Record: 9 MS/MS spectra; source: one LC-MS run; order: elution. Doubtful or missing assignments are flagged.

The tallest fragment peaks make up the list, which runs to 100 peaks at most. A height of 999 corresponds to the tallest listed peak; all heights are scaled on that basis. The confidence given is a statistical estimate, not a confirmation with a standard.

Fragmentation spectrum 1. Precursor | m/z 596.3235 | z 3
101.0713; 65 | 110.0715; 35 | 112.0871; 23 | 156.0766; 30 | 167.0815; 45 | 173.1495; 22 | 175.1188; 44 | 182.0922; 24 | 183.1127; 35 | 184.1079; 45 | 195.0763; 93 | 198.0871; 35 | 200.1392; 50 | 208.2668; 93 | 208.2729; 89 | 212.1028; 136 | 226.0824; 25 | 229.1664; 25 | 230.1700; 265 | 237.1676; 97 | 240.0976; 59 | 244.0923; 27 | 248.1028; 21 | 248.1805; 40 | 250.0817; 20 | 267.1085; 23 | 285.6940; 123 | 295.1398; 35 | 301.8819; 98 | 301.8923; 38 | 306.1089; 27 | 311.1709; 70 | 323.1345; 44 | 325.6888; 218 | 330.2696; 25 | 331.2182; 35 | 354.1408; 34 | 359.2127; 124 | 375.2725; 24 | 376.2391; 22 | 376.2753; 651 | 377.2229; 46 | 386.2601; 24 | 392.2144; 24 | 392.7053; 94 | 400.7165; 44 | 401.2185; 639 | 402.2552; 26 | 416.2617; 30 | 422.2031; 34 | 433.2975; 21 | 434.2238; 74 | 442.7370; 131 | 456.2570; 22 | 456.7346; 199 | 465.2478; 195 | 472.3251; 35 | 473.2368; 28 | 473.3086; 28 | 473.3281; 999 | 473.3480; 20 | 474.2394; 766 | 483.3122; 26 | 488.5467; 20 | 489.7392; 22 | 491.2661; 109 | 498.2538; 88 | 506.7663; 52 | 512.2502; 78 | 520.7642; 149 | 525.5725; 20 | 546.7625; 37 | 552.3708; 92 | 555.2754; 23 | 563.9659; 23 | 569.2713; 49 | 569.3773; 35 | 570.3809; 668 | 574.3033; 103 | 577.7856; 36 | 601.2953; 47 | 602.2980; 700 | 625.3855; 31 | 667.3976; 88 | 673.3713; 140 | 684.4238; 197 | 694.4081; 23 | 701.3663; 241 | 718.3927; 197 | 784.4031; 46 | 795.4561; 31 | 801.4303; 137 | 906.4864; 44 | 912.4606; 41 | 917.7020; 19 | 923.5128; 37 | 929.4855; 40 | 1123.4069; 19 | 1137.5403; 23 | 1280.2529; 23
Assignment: unknown

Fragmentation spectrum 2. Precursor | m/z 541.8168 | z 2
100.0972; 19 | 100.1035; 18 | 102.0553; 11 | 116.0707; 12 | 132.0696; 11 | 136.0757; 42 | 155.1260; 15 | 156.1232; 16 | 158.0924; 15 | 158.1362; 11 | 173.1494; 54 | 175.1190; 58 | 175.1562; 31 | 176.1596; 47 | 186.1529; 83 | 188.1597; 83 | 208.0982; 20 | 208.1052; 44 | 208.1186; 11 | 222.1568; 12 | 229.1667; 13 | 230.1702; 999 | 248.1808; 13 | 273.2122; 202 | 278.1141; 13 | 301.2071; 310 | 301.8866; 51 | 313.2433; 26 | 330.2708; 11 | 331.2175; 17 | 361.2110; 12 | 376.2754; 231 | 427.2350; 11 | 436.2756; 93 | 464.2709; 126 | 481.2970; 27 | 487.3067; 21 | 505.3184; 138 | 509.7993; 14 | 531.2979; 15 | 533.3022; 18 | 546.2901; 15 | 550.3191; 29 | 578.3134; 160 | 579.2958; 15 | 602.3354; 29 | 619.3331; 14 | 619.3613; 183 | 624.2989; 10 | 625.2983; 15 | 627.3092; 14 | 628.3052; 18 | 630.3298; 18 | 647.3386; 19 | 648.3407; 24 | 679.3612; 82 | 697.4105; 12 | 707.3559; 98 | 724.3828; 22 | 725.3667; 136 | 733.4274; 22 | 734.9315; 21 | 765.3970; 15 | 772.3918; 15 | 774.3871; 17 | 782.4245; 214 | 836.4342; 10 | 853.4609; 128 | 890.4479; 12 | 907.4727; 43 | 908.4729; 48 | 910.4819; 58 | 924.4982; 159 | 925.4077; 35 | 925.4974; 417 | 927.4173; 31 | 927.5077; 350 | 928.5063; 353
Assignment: no confident match

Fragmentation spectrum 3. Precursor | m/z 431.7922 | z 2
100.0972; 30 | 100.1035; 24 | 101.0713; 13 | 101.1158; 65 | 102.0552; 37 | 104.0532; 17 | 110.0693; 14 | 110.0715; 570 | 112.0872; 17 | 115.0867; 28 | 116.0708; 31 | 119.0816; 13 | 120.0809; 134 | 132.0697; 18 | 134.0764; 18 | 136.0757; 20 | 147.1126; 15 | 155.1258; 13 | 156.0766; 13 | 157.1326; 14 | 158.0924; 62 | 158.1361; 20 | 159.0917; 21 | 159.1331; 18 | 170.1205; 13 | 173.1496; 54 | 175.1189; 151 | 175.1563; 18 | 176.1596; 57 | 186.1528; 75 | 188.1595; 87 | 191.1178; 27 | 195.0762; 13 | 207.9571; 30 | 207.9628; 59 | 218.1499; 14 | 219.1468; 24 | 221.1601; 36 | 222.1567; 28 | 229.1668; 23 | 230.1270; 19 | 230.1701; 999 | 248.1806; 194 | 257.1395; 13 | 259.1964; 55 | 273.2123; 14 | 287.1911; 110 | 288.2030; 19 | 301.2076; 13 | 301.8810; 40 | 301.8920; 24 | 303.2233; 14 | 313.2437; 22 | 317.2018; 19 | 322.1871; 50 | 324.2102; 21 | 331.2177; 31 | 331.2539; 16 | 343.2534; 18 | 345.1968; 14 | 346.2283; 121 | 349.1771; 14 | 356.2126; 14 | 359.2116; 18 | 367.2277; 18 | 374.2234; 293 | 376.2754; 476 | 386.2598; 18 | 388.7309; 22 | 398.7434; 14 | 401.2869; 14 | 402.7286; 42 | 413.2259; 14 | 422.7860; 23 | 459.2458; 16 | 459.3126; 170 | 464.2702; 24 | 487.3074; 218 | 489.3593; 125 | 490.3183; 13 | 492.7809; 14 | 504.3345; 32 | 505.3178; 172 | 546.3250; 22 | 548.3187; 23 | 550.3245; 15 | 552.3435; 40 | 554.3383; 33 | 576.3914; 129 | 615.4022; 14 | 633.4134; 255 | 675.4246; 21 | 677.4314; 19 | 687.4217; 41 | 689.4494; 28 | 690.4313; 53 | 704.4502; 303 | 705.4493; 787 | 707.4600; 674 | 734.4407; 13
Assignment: unassigned

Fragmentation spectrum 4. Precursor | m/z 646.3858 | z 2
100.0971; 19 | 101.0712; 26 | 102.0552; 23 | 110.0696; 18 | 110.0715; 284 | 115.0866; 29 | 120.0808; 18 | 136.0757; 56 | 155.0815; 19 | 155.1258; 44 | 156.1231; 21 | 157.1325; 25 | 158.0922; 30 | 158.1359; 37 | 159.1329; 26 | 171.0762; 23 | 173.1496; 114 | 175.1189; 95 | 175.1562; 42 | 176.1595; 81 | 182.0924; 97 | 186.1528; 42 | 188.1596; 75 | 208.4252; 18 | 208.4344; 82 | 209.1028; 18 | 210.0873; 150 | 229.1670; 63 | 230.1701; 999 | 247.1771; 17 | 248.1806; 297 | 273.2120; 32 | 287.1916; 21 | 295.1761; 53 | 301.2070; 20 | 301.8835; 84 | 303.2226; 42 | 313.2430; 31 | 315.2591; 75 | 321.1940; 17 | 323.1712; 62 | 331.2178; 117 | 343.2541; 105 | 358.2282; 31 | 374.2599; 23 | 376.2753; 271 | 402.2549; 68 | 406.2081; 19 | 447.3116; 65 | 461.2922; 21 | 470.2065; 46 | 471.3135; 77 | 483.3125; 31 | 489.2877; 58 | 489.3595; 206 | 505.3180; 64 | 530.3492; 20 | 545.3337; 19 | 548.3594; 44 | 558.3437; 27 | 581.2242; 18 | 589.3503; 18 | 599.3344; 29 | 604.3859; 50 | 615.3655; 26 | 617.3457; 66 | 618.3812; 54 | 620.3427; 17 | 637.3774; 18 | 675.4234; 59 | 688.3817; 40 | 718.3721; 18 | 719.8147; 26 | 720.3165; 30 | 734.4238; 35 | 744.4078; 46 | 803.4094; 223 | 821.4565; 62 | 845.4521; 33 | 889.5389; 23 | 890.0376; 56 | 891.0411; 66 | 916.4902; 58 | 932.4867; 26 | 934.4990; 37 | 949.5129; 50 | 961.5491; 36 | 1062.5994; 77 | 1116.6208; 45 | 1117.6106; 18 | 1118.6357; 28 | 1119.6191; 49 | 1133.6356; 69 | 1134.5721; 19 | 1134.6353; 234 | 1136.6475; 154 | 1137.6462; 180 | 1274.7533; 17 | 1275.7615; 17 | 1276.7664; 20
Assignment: (tmt)-LQSGETAK(tmt), 85%
Formula: C50[13C]8H100N12[15N]2O18; Backbone bonds with an ion: 7 of 7
Fragment assignments: [(101.07, "imm(Q)"), (102.06, "imm(E)"), (230.17, "tag ion"), (315.26, "a1"), (343.25, "b1"), (376.28, "y1"), (447.31, "y2"), (471.31, "b2"), (530.35, "a3"), (548.36, "y3"), (558.34, "b3"), (615.37, "b4"), (637.38, "precursor-H2O++"), (734.42, "y5"), (744.41, "b5"), (821.46, "y6"), (845.45, "b6"), (916.49, "b7"), (932.49, "y7-NH3"), (949.51, "y7")]

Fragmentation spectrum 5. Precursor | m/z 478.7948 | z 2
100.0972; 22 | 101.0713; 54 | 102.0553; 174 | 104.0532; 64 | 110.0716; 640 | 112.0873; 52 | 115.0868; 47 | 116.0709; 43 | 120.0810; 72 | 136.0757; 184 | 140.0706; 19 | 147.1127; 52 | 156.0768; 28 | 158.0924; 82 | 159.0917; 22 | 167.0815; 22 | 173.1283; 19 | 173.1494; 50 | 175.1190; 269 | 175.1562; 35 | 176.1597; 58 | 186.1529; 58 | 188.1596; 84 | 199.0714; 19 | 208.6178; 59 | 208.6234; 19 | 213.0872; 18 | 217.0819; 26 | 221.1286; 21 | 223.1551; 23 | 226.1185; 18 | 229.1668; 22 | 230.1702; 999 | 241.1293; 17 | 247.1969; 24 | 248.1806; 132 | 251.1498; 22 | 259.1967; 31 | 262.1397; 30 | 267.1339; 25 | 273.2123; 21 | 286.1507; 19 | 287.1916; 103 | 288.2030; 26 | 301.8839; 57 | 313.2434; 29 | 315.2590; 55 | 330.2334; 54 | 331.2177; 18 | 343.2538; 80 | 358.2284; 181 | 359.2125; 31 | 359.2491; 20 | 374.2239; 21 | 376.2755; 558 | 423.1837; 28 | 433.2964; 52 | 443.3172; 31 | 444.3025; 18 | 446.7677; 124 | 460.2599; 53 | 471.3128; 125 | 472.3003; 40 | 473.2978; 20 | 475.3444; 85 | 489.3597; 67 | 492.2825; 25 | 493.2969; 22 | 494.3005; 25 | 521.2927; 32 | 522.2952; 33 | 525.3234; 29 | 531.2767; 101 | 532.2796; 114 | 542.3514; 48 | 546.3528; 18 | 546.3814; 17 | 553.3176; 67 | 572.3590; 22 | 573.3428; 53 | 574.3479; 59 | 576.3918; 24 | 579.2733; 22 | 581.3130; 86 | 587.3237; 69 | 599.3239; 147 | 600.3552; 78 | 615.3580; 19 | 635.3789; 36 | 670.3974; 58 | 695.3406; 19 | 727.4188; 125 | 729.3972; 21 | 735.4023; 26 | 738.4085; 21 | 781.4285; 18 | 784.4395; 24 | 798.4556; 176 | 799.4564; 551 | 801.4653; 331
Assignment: no peptide assigned

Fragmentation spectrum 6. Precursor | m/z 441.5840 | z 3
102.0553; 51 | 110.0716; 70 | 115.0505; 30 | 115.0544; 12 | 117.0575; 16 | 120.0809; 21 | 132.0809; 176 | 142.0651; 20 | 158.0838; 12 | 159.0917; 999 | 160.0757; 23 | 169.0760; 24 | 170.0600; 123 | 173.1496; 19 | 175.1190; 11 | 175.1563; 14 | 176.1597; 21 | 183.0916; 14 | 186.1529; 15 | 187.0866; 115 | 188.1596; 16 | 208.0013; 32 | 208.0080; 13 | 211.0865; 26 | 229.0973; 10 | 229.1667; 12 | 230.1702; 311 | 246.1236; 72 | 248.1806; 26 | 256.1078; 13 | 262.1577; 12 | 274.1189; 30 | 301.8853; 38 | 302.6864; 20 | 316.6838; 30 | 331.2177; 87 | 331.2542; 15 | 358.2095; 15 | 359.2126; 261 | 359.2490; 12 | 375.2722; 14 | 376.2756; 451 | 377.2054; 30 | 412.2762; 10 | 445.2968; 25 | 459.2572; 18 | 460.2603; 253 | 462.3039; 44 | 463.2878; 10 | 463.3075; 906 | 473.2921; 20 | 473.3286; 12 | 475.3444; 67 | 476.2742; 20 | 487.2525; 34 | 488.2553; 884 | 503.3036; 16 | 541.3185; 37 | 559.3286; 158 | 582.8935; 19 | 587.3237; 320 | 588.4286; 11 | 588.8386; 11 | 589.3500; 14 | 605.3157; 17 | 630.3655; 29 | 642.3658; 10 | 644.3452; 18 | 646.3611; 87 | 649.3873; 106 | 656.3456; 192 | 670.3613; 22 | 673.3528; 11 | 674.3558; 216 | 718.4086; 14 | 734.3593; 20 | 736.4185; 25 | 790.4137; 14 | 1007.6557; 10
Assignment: (tmt)-EEVSWSK(tmt), 99%
Formula: C54[13C]8H97N11[15N]2O18; Backbone bonds with an ion: 6 of 6
Fragment assignments: [(102.06, "imm(E)"), (159.09, "imm(W)"), (230.17, "tag ion"), (246.12, "internal-SW-CO"), (256.11, "internal-SW-H2O"), (274.12, "internal-SW"), (316.68, "y3-NH3++"), (331.22, "a1"), (359.21, "b1"), (359.25, "y1-NH3"), (376.28, "y1"), (445.30, "y2-H2O"), (460.26, "a2"), (463.31, "y2"), (488.26, "b2"), (559.33, "a3"), (587.32, "b3"), (646.36, "a4"), (649.39, "y3"), (656.35, "b4-H2O"), (674.36, "b4"), (718.41, "y4-H2O"), (736.42, "y4")]

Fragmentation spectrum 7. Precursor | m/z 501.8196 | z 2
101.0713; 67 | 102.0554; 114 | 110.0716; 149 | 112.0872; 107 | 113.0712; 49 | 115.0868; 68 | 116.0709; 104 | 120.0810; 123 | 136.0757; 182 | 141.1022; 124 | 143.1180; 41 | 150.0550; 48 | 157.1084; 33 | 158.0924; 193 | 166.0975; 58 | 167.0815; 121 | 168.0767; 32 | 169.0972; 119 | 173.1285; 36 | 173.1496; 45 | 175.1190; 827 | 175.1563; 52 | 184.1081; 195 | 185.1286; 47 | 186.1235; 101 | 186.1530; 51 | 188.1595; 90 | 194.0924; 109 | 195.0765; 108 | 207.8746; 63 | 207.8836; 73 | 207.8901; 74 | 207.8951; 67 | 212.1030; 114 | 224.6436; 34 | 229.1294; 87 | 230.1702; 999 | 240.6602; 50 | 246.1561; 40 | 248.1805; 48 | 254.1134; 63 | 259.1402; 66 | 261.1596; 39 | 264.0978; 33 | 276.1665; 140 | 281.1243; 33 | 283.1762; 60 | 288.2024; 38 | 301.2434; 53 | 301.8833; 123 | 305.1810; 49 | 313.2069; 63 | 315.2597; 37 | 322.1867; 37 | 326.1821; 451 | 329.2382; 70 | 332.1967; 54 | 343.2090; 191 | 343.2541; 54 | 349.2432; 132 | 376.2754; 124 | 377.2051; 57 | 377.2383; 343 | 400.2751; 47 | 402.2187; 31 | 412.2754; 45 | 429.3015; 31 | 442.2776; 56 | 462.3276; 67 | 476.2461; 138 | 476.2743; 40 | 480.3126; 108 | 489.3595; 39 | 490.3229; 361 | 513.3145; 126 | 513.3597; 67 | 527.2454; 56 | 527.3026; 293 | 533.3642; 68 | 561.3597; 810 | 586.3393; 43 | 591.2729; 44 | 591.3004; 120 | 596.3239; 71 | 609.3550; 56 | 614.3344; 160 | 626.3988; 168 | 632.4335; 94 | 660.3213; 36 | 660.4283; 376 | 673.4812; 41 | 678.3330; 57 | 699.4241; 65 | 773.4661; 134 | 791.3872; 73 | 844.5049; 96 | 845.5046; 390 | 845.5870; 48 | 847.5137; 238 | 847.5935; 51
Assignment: (tmt)-FIAVPAR, 90%
Formula: C45[13C]4H80N11[15N]O10; Backbone bonds with an ion: 6 of 6; Protein match: Uncharacterized protein C4orf54 homolog (E0CYV9); Position in protein: 571-577
Fragment assignments: [(112.09, "imm(R-NH3)"), (120.08, "imm(F)"), (157.11, "y1-H2O"), (158.09, "y1-NH3"), (175.12, "y1"), (229.13, "y2-NH3"), (230.17, "tag ion"), (246.16, "y2"), (326.18, "y3-NH3"), (343.21, "y3"), (349.24, "a1"), (377.24, "b1"), (442.28, "y4"), (462.33, "a2"), (490.32, "b2"), (513.31, "y5"), (533.36, "a3"), (561.36, "b3"), (626.40, "y6"), (632.43, "a4"), (660.43, "b4")]

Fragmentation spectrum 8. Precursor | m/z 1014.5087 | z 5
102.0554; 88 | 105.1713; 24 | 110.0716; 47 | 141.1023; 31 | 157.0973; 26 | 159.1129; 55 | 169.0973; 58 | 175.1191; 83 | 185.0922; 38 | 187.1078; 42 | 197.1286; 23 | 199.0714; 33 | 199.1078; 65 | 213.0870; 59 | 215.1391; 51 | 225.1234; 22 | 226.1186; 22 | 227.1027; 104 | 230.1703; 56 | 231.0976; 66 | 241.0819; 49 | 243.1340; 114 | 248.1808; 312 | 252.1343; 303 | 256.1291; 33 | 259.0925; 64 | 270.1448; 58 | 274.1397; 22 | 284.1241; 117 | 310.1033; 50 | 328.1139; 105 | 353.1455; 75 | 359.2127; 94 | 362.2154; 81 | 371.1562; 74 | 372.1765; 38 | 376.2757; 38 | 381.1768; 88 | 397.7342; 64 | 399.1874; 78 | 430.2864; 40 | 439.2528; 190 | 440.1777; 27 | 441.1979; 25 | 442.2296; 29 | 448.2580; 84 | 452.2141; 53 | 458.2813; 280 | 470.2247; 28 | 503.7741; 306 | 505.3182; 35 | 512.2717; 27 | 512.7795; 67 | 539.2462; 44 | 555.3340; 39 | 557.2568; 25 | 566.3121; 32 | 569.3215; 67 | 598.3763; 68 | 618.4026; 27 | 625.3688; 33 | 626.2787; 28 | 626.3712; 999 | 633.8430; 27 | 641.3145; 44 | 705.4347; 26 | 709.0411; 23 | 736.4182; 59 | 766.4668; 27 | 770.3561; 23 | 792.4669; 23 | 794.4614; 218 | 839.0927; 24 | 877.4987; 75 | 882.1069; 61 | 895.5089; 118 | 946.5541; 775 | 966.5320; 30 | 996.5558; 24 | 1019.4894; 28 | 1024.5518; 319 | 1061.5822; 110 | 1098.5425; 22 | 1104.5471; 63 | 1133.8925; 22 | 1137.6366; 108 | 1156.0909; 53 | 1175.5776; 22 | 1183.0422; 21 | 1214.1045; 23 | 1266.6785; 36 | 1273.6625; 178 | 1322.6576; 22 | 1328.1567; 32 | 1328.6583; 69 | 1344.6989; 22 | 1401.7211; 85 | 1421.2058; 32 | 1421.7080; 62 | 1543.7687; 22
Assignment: no confident match

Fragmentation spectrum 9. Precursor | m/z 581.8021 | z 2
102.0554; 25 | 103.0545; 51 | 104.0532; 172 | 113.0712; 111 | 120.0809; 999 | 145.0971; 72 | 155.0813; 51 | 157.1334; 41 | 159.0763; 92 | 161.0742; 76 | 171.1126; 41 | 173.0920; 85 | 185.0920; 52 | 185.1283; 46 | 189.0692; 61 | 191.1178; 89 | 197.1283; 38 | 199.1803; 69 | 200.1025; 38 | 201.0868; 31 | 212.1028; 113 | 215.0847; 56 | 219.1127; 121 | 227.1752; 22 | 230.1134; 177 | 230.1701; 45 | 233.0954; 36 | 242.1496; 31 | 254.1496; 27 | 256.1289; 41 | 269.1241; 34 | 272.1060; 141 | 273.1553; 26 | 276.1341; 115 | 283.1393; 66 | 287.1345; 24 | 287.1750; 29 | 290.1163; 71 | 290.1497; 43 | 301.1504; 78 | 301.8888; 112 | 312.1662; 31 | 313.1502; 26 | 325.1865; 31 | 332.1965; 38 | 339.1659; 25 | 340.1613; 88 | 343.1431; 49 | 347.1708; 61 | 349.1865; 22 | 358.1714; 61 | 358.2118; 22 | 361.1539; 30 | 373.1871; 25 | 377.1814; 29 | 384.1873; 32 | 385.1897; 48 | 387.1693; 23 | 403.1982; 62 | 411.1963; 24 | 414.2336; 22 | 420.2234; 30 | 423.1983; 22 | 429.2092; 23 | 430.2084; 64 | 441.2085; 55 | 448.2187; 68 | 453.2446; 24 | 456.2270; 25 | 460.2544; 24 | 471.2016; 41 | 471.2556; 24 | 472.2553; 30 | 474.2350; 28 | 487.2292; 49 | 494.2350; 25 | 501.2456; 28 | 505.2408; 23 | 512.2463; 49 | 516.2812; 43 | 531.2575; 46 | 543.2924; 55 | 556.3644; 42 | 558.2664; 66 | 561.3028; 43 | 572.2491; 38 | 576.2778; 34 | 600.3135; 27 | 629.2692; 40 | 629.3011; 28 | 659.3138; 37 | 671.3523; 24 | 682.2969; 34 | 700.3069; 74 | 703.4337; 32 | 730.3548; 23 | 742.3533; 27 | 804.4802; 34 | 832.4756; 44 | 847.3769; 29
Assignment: no reliable match

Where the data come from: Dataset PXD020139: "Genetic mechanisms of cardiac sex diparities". The specimen is from Mus musculus. Recorded for this sample: material: heart; mixed conditions: sexes and strains or genotypes in one TMT set; fraction: 3. Digestion protease: trypsin. Instrument = Q Exactive HF; fragmentation = HCD.